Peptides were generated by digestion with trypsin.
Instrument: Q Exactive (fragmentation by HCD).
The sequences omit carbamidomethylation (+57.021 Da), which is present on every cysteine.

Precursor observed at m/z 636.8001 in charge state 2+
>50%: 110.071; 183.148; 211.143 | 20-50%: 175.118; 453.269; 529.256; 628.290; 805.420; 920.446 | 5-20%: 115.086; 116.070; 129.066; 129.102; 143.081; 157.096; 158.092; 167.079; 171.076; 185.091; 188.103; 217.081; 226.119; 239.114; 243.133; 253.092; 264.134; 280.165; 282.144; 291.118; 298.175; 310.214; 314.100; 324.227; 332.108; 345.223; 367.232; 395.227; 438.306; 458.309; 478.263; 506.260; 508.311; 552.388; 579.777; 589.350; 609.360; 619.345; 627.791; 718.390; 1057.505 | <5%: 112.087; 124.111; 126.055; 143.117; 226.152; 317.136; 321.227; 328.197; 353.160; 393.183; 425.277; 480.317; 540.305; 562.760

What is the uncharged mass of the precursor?
Taking the proton mass 1.00728 off the m/z and then multiplying by 2 gives 1271.586 Da.

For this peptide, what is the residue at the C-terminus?
The residue is arginine (R).

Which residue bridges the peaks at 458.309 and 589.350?
Measured gap 131.041 versus residue mass 131.040: a match to methionine (M).

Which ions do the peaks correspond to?
110.071: H immonium, 112.087: R-NH3 immonium, 158.092: y1-NH3, 175.118: y1, 188.103: a2, 328.197: y3-NH3, 332.108: int. DSE, 345.223: y3, 458.309: y4, 529.256: y9²⁺, 579.777: y10²⁺, 589.350: y5, 627.791: precursor-H2O²⁺, 628.290: precursor-NH3²⁺, 718.390: y6, 805.420: y7, 920.446: y8, 1057.505: y9

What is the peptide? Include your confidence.
NTHDSEMLGLR
ID confidence: 0.99
Other possibilities: none found

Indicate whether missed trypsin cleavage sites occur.
Zero.

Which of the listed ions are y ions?
y1, y3, y4, y5, y6, y7, y8, y9 and y10.

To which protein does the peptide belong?
Isoform 7 of Protein polybromo-1 (PBRM1, Q86U86-7), residues 515 to 525.

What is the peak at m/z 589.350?
The peak at m/z 589.350 is assigned to y5, which represents the last 5 residues (MLGLR), charge 1+.